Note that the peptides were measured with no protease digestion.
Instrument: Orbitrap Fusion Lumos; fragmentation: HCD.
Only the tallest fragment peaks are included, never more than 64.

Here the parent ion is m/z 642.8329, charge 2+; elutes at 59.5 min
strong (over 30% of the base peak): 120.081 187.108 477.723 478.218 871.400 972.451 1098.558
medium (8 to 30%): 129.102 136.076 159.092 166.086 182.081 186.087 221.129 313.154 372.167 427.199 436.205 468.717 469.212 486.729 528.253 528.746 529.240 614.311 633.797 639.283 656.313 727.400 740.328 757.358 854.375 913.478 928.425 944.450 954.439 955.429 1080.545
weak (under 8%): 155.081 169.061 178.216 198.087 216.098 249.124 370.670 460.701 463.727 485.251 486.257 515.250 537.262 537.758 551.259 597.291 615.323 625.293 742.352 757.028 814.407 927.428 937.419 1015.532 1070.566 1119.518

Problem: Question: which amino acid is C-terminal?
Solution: Alanine [A].

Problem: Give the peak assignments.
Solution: y2+ +PA 187.108 | b2+ +GQ 186.087 | b3+ +W 372.167 | b4+ +L 485.251 | b6+ +QE 742.352 | b7+ +E 871.400 | b9+ +KV 1098.558 | b2-NH3+ 169.061 | b7-NH3+ 854.375 | b9-H2O+ 1080.545 | a9+ 1070.566 | internal-EEKV 486.257 | internal-QEEK 515.250 | Imm-W 159.092

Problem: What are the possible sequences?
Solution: GQWLQEEKVPA, 0.99

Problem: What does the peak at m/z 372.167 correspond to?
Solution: That's b3+ at m/z 372.167, in other words the first 3 residues (GQW), charge 1+.

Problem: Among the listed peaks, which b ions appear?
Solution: b2, b3, b4, b6, b7 and b9.